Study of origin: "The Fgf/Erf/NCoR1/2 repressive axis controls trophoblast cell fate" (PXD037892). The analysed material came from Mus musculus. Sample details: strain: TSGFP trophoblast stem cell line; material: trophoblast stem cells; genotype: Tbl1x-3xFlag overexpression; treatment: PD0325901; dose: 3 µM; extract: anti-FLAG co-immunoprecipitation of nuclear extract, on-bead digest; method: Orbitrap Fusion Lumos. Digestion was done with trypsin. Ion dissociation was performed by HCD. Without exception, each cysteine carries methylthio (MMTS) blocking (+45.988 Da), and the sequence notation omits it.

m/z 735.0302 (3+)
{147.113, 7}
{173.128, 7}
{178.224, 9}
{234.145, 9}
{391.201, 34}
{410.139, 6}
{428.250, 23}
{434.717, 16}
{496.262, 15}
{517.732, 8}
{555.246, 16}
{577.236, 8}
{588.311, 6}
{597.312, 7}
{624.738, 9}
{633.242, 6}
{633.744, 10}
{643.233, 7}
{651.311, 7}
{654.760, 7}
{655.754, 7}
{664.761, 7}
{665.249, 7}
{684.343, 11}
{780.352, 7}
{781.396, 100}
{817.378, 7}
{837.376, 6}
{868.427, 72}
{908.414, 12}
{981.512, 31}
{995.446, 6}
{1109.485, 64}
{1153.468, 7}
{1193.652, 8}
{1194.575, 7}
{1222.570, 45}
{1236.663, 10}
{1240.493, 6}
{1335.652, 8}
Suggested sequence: DVGHLEEGASGGLLSPSTPHSR
Probability correct: 0.99
Calculated monoisotopic mass: 2202.0665 Da
Matched intensity: 73%
Bond coverage: 12 of 21
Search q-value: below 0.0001
Protein: 182 kDa tankyrase-1-binding protein (Tnks1bp1, P58871)
Residues: 1008-1029
Species: Mus musculus
Stretches of unproven order: D1-E6, P19-R22
What each peak is: y7(2+) at 391.201 | y8(2+) at 434.717 | y4 at 496.262 | b11-H2O(2+) at 517.732 | b12(2+) at 555.246 | y5 at 597.312 | b6 at 651.311 | y6 at 684.343 | b7 at 780.352 | y7 at 781.396 | b8 at 837.376 | y8 at 868.427 | b9 at 908.414 | y9 at 981.512 | b10 at 995.446 | b12 at 1109.485 | a13 at 1194.575 | b13 at 1222.570 | b14 at 1335.652